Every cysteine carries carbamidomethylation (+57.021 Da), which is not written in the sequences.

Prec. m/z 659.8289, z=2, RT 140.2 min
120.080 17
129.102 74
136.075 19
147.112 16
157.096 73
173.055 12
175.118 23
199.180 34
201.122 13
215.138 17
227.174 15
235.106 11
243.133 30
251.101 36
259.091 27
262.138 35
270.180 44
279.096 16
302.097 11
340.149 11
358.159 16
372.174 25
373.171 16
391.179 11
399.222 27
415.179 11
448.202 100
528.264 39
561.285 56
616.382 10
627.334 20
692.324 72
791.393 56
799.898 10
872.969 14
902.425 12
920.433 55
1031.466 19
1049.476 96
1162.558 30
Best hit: [Carbamyl]-LIEEVMIGEDK - confident
Elemental formula: C56H95N13O21S
Precursor mass error: -4.1 ppm
From protein: T-complex protein 1 subunit beta (CCT2, P78371)
Location: 348-358
Protein's organism: Homo sapiens
Measured neutral mass: 1317.643 Da
Assignments:
a1	129.102
y1	147.112
b1	157.096
int IE-CO	215.138
int IE	243.133
int EE	259.091
y2	262.138
b2	270.180
int GED	302.097
int EEV-H2O	340.149
int EEV	358.159
int IEE	372.174
y3-H2O	373.171
y3	391.179
b3	399.222
int IGED	415.179
y4	448.202
b4	528.264
y5	561.285
b5	627.334
y6	692.324
y7	791.393
y8-H2O	902.425
y8	920.433
y9-H2O	1031.466
y9	1049.476
y10	1162.558

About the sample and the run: The specimen is from Homo sapiens. Recorded for this sample: run type: fraction series; strain: HEK293; material: cells; dose: 1 mg peptide; fraction: 01. The digestion used trypsin. Peptides were fragmented with HCD.